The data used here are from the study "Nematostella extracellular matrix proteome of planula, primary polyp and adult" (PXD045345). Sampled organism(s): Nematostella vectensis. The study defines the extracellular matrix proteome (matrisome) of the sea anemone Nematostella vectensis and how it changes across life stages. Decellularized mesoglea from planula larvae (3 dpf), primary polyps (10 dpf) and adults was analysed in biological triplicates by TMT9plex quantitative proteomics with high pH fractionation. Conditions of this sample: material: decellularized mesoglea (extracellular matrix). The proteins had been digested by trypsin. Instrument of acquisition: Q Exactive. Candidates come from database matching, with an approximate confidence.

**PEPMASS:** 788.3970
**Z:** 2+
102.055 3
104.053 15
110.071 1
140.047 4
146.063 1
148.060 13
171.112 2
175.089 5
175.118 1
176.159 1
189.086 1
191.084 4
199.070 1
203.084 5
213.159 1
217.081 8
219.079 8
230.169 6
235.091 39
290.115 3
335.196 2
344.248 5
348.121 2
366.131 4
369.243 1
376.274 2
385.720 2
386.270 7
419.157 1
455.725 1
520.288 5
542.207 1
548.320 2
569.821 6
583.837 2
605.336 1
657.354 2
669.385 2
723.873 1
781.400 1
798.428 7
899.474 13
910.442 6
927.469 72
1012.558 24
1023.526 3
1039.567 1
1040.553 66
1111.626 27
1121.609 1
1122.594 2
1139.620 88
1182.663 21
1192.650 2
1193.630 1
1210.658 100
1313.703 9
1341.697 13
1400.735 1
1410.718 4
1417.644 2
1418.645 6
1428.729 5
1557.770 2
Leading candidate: [TMT6plex]-RPGEEEIVAMSE
Posterior probability: 99%
Mods: a TMT 6/10/11-plex tag on the N-terminus
Error: -1.2 ppm
Share of listed intensity explained: 92%
Protein match: Calponin-homology (CH) domain-containing protein (NEMVEDRAFT_v1g239614, A7RNL3)
Location: 2869-2880
Organism: Nematostella vectensis
Precursor neutral mass: 1574.779 Da
Termini: one end was not made by the enzyme
Identified fragments:
- imm(E), 102.055
- imm(M), 104.053
- y1, 148.060
- int. VA, 171.112
- int. AM-28, 175.089
- int. MS-28, 191.084
- int. AM, 203.084
- int. IV, 213.159
- y2-18, 217.081
- int. MS, 219.079
- whole tag, 230.169
- y2, 235.091
- int. AMS, 290.115
- y3-18, 348.121
- y3, 366.131
- b1, 386.270
- y4-18, 419.157
- b6-17^2, 455.725
- int. PGEEE, 542.207
- b4, 669.385
- b5-17, 781.400
- b5, 798.428
- a6, 899.474
- b6-17, 910.442
- b6, 927.469
- a7, 1012.558
- b7-17, 1023.526
- b7, 1040.553
- a8, 1111.626
- b8-18, 1121.609
- b8-17, 1122.594
- b8, 1139.620
- a9, 1182.663
- b9-18, 1192.650
- b9-17, 1193.630
- b9, 1210.658
- a10, 1313.703
- b10, 1341.697
- a11, 1400.735
- b11-18, 1410.718
- b11, 1428.729